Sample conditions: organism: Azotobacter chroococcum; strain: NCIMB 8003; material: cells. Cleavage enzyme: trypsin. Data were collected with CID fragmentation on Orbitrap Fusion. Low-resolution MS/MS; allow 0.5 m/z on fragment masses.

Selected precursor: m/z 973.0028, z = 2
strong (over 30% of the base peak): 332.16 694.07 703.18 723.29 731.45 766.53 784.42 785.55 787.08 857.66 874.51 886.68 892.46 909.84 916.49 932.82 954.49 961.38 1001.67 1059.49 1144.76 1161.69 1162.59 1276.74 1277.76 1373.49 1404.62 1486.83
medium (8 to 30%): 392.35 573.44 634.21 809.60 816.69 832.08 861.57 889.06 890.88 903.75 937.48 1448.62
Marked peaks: y3 +GKK = 332.16, y5 +IQ = 573.44, y8 +LSI = 886.68, y9 +D = 1001.67, y10 +C(cam) = 1161.69, y11 +D = 1276.74, y12 +K = 1404.62, y12^2+ = 703.18, b6 = 784.42, b8 +C(cam)D = 1059.49, a7 = 916.49, y10 iso1 = 1162.59, y11 iso1 = 1277.76
Assignment: VYYDKDC(cam)DLSIIQGKK, probability 0.90
Chemical formula: C86H137N21O28S
Calculated monoisotopic mass: 1943.9663 Da
Precursor error: +12.7 ppm
Matched intensity: 41%
Bond coverage: 7 of 15
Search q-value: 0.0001
Order not fixed by the main ion series: V1-D4, L9-I11, I12-Q13, G14-K16